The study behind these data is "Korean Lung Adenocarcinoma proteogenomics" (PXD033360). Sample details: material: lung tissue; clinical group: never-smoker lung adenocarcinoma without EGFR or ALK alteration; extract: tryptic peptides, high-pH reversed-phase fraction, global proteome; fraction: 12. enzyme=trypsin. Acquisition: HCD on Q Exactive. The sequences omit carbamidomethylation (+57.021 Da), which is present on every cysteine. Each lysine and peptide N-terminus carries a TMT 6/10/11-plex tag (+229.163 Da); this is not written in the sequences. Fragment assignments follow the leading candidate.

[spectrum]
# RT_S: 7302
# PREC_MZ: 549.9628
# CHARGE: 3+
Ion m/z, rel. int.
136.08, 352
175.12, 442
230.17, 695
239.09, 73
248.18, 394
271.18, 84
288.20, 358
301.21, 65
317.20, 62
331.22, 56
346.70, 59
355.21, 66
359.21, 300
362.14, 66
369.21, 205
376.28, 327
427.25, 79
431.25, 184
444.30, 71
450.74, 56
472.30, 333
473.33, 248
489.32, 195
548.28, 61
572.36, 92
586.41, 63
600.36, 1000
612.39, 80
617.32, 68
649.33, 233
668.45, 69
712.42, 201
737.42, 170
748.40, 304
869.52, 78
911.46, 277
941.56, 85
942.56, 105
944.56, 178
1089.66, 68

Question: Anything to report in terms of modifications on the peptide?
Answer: Modifications to report: none.

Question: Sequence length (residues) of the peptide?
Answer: A total of 11 residues.

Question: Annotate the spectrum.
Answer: 175.12 is y1 | 288.20 is y2 | 548.28 is y4 | 649.33 is y5 | 748.40 is y6 | 911.46 is y7 | 359.21 is b1 | 472.30 is b2 | 600.36 is b3 | 737.42 is b4 | 369.21 is b4^2 | 450.74 is b5^2 | 271.18 is y2-NH3 | 331.22 is a1 | 444.30 is a2 | 572.36 is a3 | 362.14 is TME internal | 136.08 is imm Y | 230.17 is tag ion

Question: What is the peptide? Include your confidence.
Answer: ELQHYVTMELR (confidence 0.99)